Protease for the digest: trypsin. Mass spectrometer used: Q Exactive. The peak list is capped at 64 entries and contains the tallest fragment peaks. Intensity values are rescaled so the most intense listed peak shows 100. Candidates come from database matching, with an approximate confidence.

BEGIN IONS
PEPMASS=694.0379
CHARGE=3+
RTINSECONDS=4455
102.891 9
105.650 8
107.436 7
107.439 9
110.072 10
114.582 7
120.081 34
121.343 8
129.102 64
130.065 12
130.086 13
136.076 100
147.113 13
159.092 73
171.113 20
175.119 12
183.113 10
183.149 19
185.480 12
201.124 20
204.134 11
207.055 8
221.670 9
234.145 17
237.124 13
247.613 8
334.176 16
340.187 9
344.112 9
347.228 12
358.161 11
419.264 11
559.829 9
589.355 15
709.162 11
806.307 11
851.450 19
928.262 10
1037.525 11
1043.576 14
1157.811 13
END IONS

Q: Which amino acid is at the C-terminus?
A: K (lysine).

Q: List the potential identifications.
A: IGYLKPLEEWFDIELSK [confident]

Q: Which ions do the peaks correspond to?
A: 147.11 [y1]; 234.15 [y2]; 347.23 [y3]; 589.36 [y5]; 851.45 [y7]; 1037.53 [y8]; 171.11 [b2]; 334.18 [b3]; 1043.58 [b9]; 129.10 [y1-H2O]; 130.09 [y1-NH3]; 183.11 [int. LS-H2O]; 201.12 [int. LS]; 340.19 [int. PLE]; 358.16 [int. DIE]; 120.08 [Imm-F]; 136.08 [Imm-Y]; 159.09 [Imm-W]

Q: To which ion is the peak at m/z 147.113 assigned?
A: Ion y1 is the peak at m/z 147.113: the last residue (K), charge 1+.

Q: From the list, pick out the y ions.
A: y1, y2, y3, y5, y7 and y8.